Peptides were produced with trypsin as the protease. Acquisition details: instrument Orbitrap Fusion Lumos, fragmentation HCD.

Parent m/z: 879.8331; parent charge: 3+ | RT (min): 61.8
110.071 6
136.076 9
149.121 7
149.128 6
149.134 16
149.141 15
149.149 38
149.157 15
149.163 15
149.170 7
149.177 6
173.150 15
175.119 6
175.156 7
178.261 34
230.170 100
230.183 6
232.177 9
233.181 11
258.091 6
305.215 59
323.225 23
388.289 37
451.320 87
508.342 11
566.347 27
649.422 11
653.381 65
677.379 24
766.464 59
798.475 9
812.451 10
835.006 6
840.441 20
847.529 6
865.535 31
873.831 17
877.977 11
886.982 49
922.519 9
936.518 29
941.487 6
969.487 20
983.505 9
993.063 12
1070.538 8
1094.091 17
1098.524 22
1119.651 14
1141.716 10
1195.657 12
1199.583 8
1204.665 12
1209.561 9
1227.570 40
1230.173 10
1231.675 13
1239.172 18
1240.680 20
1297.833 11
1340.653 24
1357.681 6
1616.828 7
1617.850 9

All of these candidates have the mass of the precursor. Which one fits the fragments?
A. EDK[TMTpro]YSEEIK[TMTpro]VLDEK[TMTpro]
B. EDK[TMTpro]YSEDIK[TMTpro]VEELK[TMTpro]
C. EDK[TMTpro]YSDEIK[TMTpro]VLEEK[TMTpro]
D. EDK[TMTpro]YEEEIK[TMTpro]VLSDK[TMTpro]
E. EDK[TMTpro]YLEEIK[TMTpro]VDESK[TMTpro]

D, i.e. EDK[TMTpro]YEEEIK[TMTpro]VLSDK[TMTpro]. The matched b and y ions number 4 for A, 4 for B, 4 for C, 18 for D and 4 for E.

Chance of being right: 99%
Peak identities:
mz,ion
451.320,y(1)+
566.347,y(2)+
653.381,y(3)+
766.464,y(4)+
865.535,y(5)+
1297.833,y(6)+
649.422,y(6)++
835.006,y(9)++
798.475,y(12)+++
677.379,b(3)+
840.441,b(4)+
969.487,b(5)+
1098.524,b(6)+
1227.570,b(7)+
1340.653,b(8)+
886.982,b(9)++
936.518,b(10)++
993.063,b(11)++
1094.091,b(13)++
847.529,y(5)-H2O+
1209.561,b(7)-H2O+
877.977,b(9)-H2O++
812.451,a(4)+
941.487,a(5)+
1070.538,a(6)+
1199.583,a(7)+
873.831,p-H2O+++
136.076,imm(Y)
305.215,intact tag